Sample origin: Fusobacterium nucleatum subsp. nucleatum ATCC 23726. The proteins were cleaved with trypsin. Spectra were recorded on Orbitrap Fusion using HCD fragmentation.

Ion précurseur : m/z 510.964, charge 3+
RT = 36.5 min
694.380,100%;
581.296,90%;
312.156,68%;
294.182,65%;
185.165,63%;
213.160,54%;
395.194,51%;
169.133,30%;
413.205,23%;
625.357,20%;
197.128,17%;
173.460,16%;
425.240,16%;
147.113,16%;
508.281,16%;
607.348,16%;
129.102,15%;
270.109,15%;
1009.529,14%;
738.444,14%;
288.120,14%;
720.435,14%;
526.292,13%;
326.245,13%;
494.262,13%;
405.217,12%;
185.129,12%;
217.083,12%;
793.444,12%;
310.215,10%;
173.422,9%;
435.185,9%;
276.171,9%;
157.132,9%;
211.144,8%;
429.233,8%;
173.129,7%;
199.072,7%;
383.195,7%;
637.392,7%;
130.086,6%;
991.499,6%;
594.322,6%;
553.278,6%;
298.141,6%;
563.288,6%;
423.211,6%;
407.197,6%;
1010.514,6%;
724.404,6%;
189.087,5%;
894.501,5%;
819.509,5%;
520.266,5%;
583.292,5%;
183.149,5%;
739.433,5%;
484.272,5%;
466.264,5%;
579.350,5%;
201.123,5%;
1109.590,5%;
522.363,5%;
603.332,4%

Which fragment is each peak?
147.113 (y1 +K), 294.182 (y2 +F), 581.296 (y5 +ASE), 694.380 (y6 +I), 793.444 (y7 +V), 894.501 (y8 +T), 1009.529 (y9 +D), 603.332 (y11++ +PV), 213.160 (b2 +IV), 326.245 (b3 +L), 522.363 (b5 +PV), 637.392 (b6 +D), 738.444 (b7 +T), 129.102 (y1-H2O), 130.086 (y1-NH3), 276.171 (y2-H2O), 405.217 (y3-H2O), 563.288 (y5-H2O), 991.499 (y9-H2O), 594.322 (y11-H2O++), 720.435 (b7-H2O), 819.509 (b8-H2O), 185.165 (a2), 157.132 (internal IA-CO), 169.133 (internal PV-CO), 173.129 (internal TV-CO), 183.149 (internal LP-CO), 185.129 (internal IA), 189.087 (internal DT-CO), 197.128 (internal PV), 199.072 (internal DT-H2O), 201.123 (internal TV), 211.144 (internal LP), 217.083 (internal DT), 270.109 (internal ASE-H2O), 288.120 (internal ASE), 310.215 (internal VLP), 312.156 (internal PVD), 413.205 (internal PVDT), 425.240 (internal LPVD), 429.233 (internal DTVI), 625.357 (internal PVDTVI)

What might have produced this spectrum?
IVLPVDTVIASEFK
Confidence: good, 95%

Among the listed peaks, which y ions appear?
y1, y2, y5, y6, y7, y8, y9 and y11.